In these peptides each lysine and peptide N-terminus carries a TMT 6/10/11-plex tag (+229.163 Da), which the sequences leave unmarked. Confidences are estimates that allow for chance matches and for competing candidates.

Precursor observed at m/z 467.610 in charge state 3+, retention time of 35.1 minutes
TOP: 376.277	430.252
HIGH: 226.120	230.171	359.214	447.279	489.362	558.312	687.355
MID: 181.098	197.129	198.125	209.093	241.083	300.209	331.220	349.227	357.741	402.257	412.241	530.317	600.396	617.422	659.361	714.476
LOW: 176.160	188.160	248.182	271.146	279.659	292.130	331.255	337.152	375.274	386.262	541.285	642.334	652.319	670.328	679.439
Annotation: 376.277: y1 | 489.362: y2 | 617.422: y3 | 714.476: y4 | 357.741: y4++ | 359.214: b1 | 430.252: b2 | 558.312: b3 | 687.355: b4 | 600.396: y3-NH3 | 349.227: y4-NH3++ | 412.241: b2-H2O | 541.285: b3-NH3 | 670.328: b4-NH3 | 331.220: a1 | 402.257: a2 | 530.317: a3 | 659.361: a4 | 198.125: internal PQ-CO | 226.120: internal PQ | 230.171: whole tag
Top hit: EAQEPQIK (0.99)
Share of listed intensity explained: 84% | Cleavages seen: 7 of 7 | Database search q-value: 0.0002 | Source protein: Succinate dehydrogenase [ubiquinone] iron-sulfur subunit, mitochondrial (SdhB, P21914) | Location: 40-47 | Protein's organism: Drosophila melanogaster | Residues whose order the peaks leave open: none

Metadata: Sample: Drosophila melanogaster. Recorded for this sample: run type: fraction series; strain: w1118; material: thorax (skeletal muscle), male; mixed conditions: age 1 week and 8 weeks; fraction: 2. Peptides were generated by digestion with trypsin. The instrument in this experiment was Orbitrap Fusion; ions were fragmented by HCD.